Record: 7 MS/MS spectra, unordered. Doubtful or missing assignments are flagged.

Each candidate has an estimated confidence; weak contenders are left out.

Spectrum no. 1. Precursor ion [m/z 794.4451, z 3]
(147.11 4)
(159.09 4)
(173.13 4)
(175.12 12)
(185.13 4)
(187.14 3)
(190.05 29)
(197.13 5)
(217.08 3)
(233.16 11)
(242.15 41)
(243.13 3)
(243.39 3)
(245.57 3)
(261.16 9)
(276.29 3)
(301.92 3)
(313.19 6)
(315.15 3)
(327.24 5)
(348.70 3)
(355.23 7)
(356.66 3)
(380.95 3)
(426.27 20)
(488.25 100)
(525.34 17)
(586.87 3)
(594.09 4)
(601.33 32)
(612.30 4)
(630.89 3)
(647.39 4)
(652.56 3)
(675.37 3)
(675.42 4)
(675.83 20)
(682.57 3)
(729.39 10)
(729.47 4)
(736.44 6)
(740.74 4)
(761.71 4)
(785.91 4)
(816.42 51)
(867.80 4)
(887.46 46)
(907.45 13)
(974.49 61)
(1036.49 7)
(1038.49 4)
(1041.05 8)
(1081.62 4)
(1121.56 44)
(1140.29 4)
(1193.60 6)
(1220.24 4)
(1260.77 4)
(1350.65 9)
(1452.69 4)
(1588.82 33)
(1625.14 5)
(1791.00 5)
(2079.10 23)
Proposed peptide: GALLAVKPLGPTAAFSASQIPSER
Confidence: confident
Chemical formula: C107H177N29O32
Monoisotopic mass: 2380.3114 Da
Error: +0.9 ppm
Backbone bonds with an ion: 12 of 23
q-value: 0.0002
From protein: Phosphatidylinositol 4-phosphate 5-kinase type-1 gamma (Pip5k1c, O70161)
Residues whose order the peaks leave open: G1-L3, K7-A14, P21-E23
Fragment ions:
(147.11 4) = none
(159.09 4) = none
(173.13 4) = none
(175.12 12) = y1
(185.13 4) = internal AL
(187.14 3) = none
(190.05 29) = none
(197.13 5) = none
(217.08 3) = internal SE
(233.16 11) = none
(242.15 41) = b3
(243.13 3) = none
(243.39 3) = none
(245.57 3) = none
(261.16 9) = none
(276.29 3) = none
(301.92 3) = none
(313.19 6) = none
(315.15 3) = none
(327.24 5) = a4
(348.70 3) = none
(355.23 7) = b4
(356.66 3) = none
(380.95 3) = none
(426.27 20) = b5
(488.25 100) = y4
(525.34 17) = b6
(586.87 3) = none
(594.09 4) = none
(601.33 32) = y5
(612.30 4) = none
(630.89 3) = b14++
(647.39 4) = none
(652.56 3) = none
(675.37 3) = none
(675.42 4) = none
(675.83 20) = none
(682.57 3) = none
(729.39 10) = y6
(729.47 4) = none
(736.44 6) = none
(740.74 4) = none
(761.71 4) = none
(785.91 4) = none
(816.42 51) = y7
(867.80 4) = none
(887.46 46) = y8
(907.45 13) = none
(974.49 61) = y9
(1036.49 7) = none
(1038.49 4) = none
(1041.05 8) = none
(1081.62 4) = none
(1121.56 44) = y10
(1140.29 4) = none
(1193.60 6) = none
(1220.24 4) = none
(1260.77 4) = b14
(1350.65 9) = none
(1452.69 4) = none
(1588.82 33) = none
(1625.14 5) = none
(1791.00 5) = none
(2079.10 23) = none

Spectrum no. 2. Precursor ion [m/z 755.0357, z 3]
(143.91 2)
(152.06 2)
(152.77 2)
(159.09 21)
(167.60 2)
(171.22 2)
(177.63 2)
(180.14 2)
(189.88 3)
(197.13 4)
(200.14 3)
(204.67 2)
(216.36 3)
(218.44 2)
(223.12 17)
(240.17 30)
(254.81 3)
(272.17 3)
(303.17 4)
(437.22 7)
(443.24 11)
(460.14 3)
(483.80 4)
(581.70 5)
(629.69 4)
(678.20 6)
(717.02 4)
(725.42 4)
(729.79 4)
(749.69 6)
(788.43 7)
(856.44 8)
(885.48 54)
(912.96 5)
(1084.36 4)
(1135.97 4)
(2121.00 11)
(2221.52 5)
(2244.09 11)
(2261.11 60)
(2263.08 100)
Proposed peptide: STEQSSLSAVSDWPSSASLAPR
Confidence: possible
Fragment ions:
(143.91 2) = none
(152.06 2) = none
(152.77 2) = none
(159.09 21) = immonium W
(167.60 2) = none
(171.22 2) = none
(177.63 2) = none
(180.14 2) = none
(189.88 3) = none
(197.13 4) = none
(200.14 3) = none
(204.67 2) = none
(216.36 3) = none
(218.44 2) = none
(223.12 17) = none
(240.17 30) = none
(254.81 3) = none
(272.17 3) = y2
(303.17 4) = none
(437.22 7) = none
(443.24 11) = y9++
(460.14 3) = none
(483.80 4) = none
(581.70 5) = none
(629.69 4) = none
(678.20 6) = none
(717.02 4) = none
(725.42 4) = none
(729.79 4) = none
(749.69 6) = none
(788.43 7) = y8
(856.44 8) = none
(885.48 54) = y9
(912.96 5) = none
(1084.36 4) = none
(1135.97 4) = none
(2121.00 11) = none
(2221.52 5) = none
(2244.09 11) = none
(2261.11 60) = none
(2263.08 100) = precursor

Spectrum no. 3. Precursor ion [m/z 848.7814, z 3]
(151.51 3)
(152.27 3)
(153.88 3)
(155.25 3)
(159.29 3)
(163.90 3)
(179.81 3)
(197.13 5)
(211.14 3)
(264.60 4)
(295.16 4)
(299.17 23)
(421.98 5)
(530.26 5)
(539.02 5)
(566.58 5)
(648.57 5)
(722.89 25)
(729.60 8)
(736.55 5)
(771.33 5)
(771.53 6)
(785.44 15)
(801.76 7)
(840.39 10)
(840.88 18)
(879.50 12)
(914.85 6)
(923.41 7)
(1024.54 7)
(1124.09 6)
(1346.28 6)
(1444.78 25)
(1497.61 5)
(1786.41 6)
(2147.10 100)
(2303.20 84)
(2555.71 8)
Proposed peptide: AAVGVTGNDITTPPNKEPPPSPEKK
Confidence: possible
Fragment ions:
(151.51 3) = none
(152.27 3) = none
(153.88 3) = none
(155.25 3) = none
(159.29 3) = none
(163.90 3) = none
(179.81 3) = none
(197.13 5) = none
(211.14 3) = none
(264.60 4) = none
(295.16 4) = none
(299.17 23) = b4
(421.98 5) = none
(530.26 5) = none
(539.02 5) = none
(566.58 5) = none
(648.57 5) = none
(722.89 25) = y13++
(729.60 8) = none
(736.55 5) = none
(771.33 5) = none
(771.53 6) = none
(785.44 15) = none
(801.76 7) = none
(840.39 10) = none
(840.88 18) = none
(879.50 12) = y8
(914.85 6) = none
(923.41 7) = none
(1024.54 7) = none
(1124.09 6) = none
(1346.28 6) = none
(1444.78 25) = y13
(1497.61 5) = none
(1786.41 6) = none
(2147.10 100) = y20
(2303.20 84) = y22
(2555.71 8) = none

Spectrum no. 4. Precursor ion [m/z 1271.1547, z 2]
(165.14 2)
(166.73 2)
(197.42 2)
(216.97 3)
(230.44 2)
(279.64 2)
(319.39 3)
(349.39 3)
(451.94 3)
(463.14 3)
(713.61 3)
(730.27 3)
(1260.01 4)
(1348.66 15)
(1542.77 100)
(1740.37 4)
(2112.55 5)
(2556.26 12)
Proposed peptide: SLEEILNSIPPPPPPAMASEAGAPR
Confidence: possible
Fragment ions:
(165.14 2) = none
(166.73 2) = none
(197.42 2) = none
(216.97 3) = none
(230.44 2) = none
(279.64 2) = none
(319.39 3) = none
(349.39 3) = none
(451.94 3) = none
(463.14 3) = none
(713.61 3) = none
(730.27 3) = none
(1260.01 4) = none
(1348.66 15) = y14
(1542.77 100) = y16
(1740.37 4) = none
(2112.55 5) = none
(2556.26 12) = none

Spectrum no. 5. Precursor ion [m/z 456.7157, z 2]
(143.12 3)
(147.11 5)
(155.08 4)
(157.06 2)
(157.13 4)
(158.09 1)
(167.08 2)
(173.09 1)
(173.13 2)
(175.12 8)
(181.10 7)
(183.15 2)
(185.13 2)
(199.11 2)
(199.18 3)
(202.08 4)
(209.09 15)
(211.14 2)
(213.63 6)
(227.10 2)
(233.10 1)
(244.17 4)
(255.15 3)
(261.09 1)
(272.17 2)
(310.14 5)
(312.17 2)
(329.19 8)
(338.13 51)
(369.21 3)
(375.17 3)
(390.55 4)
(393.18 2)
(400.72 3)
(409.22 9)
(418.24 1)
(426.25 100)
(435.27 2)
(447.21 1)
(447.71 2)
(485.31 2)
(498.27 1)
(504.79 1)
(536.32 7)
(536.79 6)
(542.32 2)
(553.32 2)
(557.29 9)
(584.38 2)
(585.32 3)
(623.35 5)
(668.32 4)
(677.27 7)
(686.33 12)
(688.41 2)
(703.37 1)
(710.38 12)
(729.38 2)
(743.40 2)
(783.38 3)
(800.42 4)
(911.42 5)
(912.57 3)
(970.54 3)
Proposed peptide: EPEMPGPR
Confidence: confident
Chemical formula: C38H61N11O13S
Monoisotopic mass: 911.4171 Da
Error: -0.3 ppm
Backbone bonds with an ion: 7 of 7
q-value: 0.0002
From protein: Protein DEK (Dek, Q7TNV0)
Residues whose order the peaks leave open: none
Fragment ions:
(143.12 3) = none
(147.11 5) = none
(155.08 4) = internal PG
(157.06 2) = none
(157.13 4) = none
(158.09 1) = y1-NH3
(167.08 2) = none
(173.09 1) = none
(173.13 2) = none
(175.12 8) = y1
(181.10 7) = none
(183.15 2) = none
(185.13 2) = none
(199.11 2) = a2
(199.18 3) = none
(202.08 4) = none
(209.09 15) = b2-H2O
(211.14 2) = none
(213.63 6) = y4++
(227.10 2) = b2
(233.10 1) = internal EM-CO
(244.17 4) = none
(255.15 3) = y2-NH3
(261.09 1) = internal EM
(272.17 2) = y2
(310.14 5) = none
(312.17 2) = y3-NH3
(329.19 8) = y3
(338.13 51) = b3-H2O
(369.21 3) = none
(375.17 3) = none
(390.55 4) = none
(393.18 2) = none
(400.72 3) = none
(409.22 9) = y4-NH3
(418.24 1) = none
(426.25 100) = y4
(435.27 2) = none
(447.21 1) = none
(447.71 2) = precursor-H2O++
(485.31 2) = none
(498.27 1) = none
(504.79 1) = none
(536.32 7) = none
(536.79 6) = none
(542.32 2) = none
(553.32 2) = none
(557.29 9) = y5
(584.38 2) = none
(585.32 3) = none
(623.35 5) = none
(668.32 4) = y6-H2O
(677.27 7) = none
(686.33 12) = y6
(688.41 2) = none
(703.37 1) = none
(710.38 12) = none
(729.38 2) = none
(743.40 2) = none
(783.38 3) = y7
(800.42 4) = none
(911.42 5) = none
(912.57 3) = none
(970.54 3) = none

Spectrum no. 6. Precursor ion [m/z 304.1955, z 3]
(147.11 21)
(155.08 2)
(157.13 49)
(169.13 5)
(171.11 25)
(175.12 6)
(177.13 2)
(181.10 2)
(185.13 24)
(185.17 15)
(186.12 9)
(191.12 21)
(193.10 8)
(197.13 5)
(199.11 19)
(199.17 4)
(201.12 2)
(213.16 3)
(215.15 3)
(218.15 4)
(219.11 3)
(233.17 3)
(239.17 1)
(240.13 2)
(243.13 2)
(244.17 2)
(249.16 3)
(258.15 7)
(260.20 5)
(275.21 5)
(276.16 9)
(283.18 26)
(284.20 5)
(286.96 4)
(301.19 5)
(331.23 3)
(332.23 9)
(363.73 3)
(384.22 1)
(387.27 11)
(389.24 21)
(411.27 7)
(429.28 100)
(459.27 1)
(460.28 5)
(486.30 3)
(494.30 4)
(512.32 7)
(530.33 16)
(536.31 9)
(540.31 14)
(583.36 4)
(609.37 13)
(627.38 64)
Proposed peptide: ALVPTPGKK
Confidence: confident
Chemical formula: C42H75N11O11
Monoisotopic mass: 909.5648 Da
Error: -0.1 ppm
Backbone bonds with an ion: 7 of 8
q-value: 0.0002
From protein: Nucleolin (Ncl, P09405)
Residues whose order the peaks leave open: A1-L2
Fragment ions:
(147.11 21) = y1
(155.08 2) = internal PG
(157.13 49) = a2
(169.13 5) = internal VP-CO
(171.11 25) = internal PT-CO
(175.12 6) = none
(177.13 2) = none
(181.10 2) = internal PT-H2O
(185.13 24) = b2
(185.17 15) = internal LV-CO
(186.12 9) = internal GK
(191.12 21) = none
(193.10 8) = none
(197.13 5) = internal VP
(199.11 19) = internal PT
(199.17 4) = none
(201.12 2) = none
(213.16 3) = internal LV
(215.15 3) = y4++
(218.15 4) = none
(219.11 3) = none
(233.17 3) = none
(239.17 1) = none
(240.13 2) = none
(243.13 2) = none
(244.17 2) = none
(249.16 3) = none
(258.15 7) = none
(260.20 5) = none
(275.21 5) = y2
(276.16 9) = none
(283.18 26) = internal PGK
(284.20 5) = b3
(286.96 4) = none
(301.19 5) = none
(331.23 3) = none
(332.23 9) = y3
(363.73 3) = y7++
(384.22 1) = internal TPGK
(387.27 11) = none
(389.24 21) = none
(411.27 7) = y4-H2O
(429.28 100) = y4
(459.27 1) = none
(460.28 5) = none
(486.30 3) = none
(494.30 4) = none
(512.32 7) = y5-H2O
(530.33 16) = y5
(536.31 9) = none
(540.31 14) = none
(583.36 4) = none
(609.37 13) = y6-H2O
(627.38 64) = y6

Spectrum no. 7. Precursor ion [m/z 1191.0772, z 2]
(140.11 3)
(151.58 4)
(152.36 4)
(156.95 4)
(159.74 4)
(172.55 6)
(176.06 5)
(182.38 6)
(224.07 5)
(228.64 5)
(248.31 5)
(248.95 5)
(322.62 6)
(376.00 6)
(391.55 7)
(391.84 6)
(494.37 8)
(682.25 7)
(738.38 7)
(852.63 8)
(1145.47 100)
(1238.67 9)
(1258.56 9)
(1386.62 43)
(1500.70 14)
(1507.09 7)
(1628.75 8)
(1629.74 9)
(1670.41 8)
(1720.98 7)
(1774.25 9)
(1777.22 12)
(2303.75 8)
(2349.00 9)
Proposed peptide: TPVVQDLELGALPEEAAGGDEDR
Confidence: possible
Fragment ions:
(140.11 3) = none
(151.58 4) = none
(152.36 4) = none
(156.95 4) = none
(159.74 4) = none
(172.55 6) = none
(176.06 5) = none
(182.38 6) = none
(224.07 5) = none
(228.64 5) = none
(248.31 5) = none
(248.95 5) = none
(322.62 6) = none
(376.00 6) = none
(391.55 7) = none
(391.84 6) = none
(494.37 8) = none
(682.25 7) = none
(738.38 7) = none
(852.63 8) = none
(1145.47 100) = y11
(1238.67 9) = none
(1258.56 9) = y12
(1386.62 43) = y14
(1500.70 14) = none
(1507.09 7) = none
(1628.75 8) = y16
(1629.74 9) = none
(1670.41 8) = none
(1720.98 7) = none
(1774.25 9) = none
(1777.22 12) = none
(2303.75 8) = none
(2349.00 9) = none

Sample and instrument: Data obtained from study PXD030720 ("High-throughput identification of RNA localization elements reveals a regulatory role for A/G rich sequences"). This one is from Mus musculus. Digestion protease: trypsin. For these measurements the instrument was Q Exactive HF. Peaks come from MaxQuant's processed lists, in which most multiply charged fragments are given as 1+.